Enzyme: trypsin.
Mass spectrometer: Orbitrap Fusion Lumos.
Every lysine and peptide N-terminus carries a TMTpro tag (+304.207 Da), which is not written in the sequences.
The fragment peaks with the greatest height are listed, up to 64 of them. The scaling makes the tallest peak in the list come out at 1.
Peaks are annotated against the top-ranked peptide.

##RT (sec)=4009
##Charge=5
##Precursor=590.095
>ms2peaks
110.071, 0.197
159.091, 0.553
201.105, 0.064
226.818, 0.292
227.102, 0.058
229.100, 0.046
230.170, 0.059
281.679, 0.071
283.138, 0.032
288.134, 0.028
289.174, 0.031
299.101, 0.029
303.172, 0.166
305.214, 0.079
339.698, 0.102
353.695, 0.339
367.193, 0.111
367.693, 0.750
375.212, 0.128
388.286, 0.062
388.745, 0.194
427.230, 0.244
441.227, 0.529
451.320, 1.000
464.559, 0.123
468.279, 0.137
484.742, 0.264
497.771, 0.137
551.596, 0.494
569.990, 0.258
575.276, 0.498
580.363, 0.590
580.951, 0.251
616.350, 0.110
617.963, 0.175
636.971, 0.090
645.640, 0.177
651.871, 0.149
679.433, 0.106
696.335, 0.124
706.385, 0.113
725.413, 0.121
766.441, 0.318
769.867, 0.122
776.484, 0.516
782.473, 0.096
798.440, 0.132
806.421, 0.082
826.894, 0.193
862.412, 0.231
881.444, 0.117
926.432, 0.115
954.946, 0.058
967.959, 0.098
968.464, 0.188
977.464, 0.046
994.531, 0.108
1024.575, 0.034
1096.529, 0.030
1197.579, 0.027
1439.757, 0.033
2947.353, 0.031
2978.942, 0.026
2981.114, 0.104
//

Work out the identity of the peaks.
451.320	y1
580.363	y2
766.441	y3
994.531	y5
497.771	y5^2+
468.279	b1
706.385	b3
353.695	b3^2+
427.230	b4^2+
484.742	b5^2+
1096.529	b7
1197.579	b8
696.335	b10^2+
464.559	b10^3+
769.867	b11^2+
826.894	b12^2+
551.596	b12^3+
862.412	b13^2+
575.276	b13^3+
926.432	b14^2+
617.963	b14^3+
281.679	y2-18^2+
375.212	y3-17^2+
967.959	b15-18^2+
201.105	internal PM-28
229.100	internal PM
110.071	imm H
159.091	imm W
305.214	intact tag
968.464	b15-18^2+ M+1

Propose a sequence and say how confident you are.
* YTHFDAGTHGFNAQTPMWEK [0.98]

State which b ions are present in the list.
b1, b3, b4, b5, b7, b8, b10, b11, b12, b13 and b14.